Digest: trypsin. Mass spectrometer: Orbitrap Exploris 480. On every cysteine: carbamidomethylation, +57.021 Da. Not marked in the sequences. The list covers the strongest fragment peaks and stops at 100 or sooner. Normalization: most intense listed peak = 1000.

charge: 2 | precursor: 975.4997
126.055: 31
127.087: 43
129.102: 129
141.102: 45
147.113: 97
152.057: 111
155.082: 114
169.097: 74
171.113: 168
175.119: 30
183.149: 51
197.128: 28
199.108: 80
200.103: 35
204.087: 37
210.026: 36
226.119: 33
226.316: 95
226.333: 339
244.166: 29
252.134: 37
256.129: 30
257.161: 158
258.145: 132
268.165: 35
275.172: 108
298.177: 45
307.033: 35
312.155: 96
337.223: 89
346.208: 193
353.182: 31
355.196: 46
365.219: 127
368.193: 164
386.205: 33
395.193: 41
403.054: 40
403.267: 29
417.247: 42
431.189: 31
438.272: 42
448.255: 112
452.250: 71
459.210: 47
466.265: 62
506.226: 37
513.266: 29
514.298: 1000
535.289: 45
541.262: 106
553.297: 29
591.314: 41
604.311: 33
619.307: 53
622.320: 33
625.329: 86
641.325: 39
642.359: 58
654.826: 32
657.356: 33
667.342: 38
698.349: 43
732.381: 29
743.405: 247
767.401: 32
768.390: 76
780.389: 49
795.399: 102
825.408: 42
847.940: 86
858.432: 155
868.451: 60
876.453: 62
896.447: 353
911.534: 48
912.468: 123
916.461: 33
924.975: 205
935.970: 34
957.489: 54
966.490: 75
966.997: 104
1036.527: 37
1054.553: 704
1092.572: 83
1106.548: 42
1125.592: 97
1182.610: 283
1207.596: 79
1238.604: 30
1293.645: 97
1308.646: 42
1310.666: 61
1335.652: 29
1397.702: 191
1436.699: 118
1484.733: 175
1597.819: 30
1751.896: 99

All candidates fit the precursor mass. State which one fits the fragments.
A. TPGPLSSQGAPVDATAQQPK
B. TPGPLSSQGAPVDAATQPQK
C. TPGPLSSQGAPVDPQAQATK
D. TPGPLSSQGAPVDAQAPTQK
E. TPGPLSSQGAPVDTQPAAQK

TPGPLSSQGAPVDTQPAAQK, choice E. b and y ions that find a matching peak: 26 for A, 26 for B, 25 for C, 26 for D and 31 for E.

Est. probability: 0.99
Peak assignments:
- 127.087: int PG-CO
- 129.102: y(1)-H2O
- 141.102: int AP-CO
- 147.113: y(1)
- 155.082: int PG
- 169.097: int AP
- 171.113: a(2)
- 197.128: int PV
- 199.108: b(2)
- 200.103: int AQ
- 226.119: int QP
- 252.134: int PGP
- 256.129: b(3)
- 257.161: y(2)-H2O
- 258.145: y(2)-NH3
- 268.165: int GPL
- 275.172: y(2)
- 298.177: int PLS
- 312.155: int PVD
- 346.208: y(3)
- 353.182: b(4)
- 355.196: int GPLS
- 365.219: int PGPL
- 368.193: int QPAA
- 417.247: y(4)
- 438.272: a(5)
- 448.255: b(5)-H2O
- 452.250: int PGPLS
- 466.265: b(5)
- 513.266: int PLSSQ
- 514.298: y(5)
- 535.289: b(6)-H2O
- 541.262: int PVDTQ
- 553.297: b(6)
- 622.320: b(7)-H2O
- 625.329: y(6)-NH3
- 642.359: y(6)
- 743.405: y(7)
- 768.390: b(8)
- 825.408: b(9)
- 847.940: y(17)^2
- 858.432: y(8)
- 868.451: a(10)
- 876.453: y(18)^2
- 896.447: b(10)
- 916.461: y(19)-NH3^2
- 924.975: y(19)^2
- 966.490: p-H2O^2
- 966.997: p-H2O^2 iso1
- 1054.553: y(10)
- 1092.572: b(12)
- 1125.592: y(11)
- 1182.610: y(12)
- 1207.596: b(13)
- 1293.645: y(13)-NH3
- 1308.646: b(14)
- 1310.666: y(13)
- 1397.702: y(14)
- 1436.699: b(15)
- 1484.733: y(15)
- 1597.819: y(16)
- 1751.896: y(18)